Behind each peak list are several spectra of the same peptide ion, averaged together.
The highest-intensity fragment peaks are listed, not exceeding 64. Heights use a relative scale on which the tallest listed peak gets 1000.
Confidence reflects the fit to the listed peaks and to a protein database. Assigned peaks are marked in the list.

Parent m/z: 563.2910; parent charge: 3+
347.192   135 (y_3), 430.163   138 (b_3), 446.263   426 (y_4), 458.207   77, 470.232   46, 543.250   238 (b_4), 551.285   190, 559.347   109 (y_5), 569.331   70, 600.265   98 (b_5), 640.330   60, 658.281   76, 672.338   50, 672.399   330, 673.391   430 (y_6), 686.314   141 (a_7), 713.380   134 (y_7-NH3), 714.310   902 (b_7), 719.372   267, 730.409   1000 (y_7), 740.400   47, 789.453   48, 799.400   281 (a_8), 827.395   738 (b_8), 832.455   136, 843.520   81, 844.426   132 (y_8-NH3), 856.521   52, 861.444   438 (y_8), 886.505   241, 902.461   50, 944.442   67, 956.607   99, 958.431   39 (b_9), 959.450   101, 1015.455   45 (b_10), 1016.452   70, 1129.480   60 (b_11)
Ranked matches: {"HYELGGGLMGNLVATR": 0.99}
Molecular formula: C73H118N22O22S; Monoisotopic mass: 1686.8512 Da; Share of listed intensity explained: 72%; Order not shown by the fragments: H1-E3, A14-R16

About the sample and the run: Taxonomy: Zea mays. The data were collected using CID fragmentation.